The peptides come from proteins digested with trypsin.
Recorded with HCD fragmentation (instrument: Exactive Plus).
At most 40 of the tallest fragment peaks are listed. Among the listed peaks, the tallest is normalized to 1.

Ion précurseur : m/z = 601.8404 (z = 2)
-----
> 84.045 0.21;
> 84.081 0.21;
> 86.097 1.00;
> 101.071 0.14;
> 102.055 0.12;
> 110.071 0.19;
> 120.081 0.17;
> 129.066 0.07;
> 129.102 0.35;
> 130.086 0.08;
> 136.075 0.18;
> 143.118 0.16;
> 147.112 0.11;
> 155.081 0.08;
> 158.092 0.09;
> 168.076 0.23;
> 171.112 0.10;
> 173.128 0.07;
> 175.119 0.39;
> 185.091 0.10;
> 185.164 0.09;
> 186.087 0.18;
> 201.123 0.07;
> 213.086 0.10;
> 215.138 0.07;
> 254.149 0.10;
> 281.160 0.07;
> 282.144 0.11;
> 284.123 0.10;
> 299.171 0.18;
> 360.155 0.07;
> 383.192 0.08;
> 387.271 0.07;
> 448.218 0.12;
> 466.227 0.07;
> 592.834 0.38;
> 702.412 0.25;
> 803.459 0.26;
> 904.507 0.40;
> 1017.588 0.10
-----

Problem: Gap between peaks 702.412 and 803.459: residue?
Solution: The separation is 101.047, consistent with threonine (T) at residue mass 101.048.

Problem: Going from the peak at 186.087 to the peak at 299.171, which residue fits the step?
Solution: It works out to 113.084, which fits leucine or isoleucine (L/I) (residue mass 113.084).

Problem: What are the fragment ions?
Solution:
y1 +R	175.119
y3 +VL	387.271
y6 +VSE	702.412
y7 +T	803.459
y8 +T	904.507
y9 +I	1017.588
b2 +QG	186.087
b3 +I	299.171
b2-18	168.076
b3-18	281.160
b3-17	282.144
b4-17	383.192
a1	101.071
a2	158.092
precursor-18(2+)	592.834
int(GI-28)	143.118
int(GI)	171.112
int(TV-28)	173.128
int(TV)	201.123
int(IT)	215.138
immonium E-18	84.045
immonium L/I	86.097
immonium E	102.055

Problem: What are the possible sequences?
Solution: QGITTVSEVLR
Certainty: 99%

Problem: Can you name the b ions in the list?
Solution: b2 and b3.

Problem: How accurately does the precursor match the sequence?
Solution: Error in ppm: -0.3 (calculated m/z 601.8406).

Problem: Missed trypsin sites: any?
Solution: The peptide contains none.